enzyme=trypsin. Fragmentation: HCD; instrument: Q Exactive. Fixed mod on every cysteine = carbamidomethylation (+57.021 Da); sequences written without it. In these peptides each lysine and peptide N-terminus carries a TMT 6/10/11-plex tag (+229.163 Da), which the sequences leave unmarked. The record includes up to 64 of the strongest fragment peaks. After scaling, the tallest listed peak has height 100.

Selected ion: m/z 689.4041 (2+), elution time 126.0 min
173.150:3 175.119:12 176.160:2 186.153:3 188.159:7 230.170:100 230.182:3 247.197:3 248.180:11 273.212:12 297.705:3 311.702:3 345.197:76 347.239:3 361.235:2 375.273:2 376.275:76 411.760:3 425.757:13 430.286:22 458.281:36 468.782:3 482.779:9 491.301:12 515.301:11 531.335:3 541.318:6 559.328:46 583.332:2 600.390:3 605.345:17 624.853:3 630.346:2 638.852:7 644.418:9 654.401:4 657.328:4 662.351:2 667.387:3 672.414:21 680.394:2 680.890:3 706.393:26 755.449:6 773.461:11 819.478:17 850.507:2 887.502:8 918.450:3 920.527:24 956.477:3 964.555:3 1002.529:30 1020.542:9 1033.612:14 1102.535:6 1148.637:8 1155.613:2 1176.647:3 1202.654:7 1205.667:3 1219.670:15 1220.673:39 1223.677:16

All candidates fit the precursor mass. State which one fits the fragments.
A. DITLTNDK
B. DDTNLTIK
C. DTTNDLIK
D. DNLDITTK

The answer is A.

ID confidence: 0.99
Identified fragments:
230.170	cleaved tag
345.197	b1
376.275	y1
430.286	a2
458.281	b2
491.301	y2
531.335	a3
541.318	b3-18
559.328	b3
605.345	y3
644.418	a4
654.401	b4-18
672.414	b4
680.394	parent-18(2+)
680.890	parent-17(2+)
706.393	y4
755.449	b5-18
773.461	b5
819.478	y5
887.502	b6
920.527	y6
1002.529	b7
1033.612	y7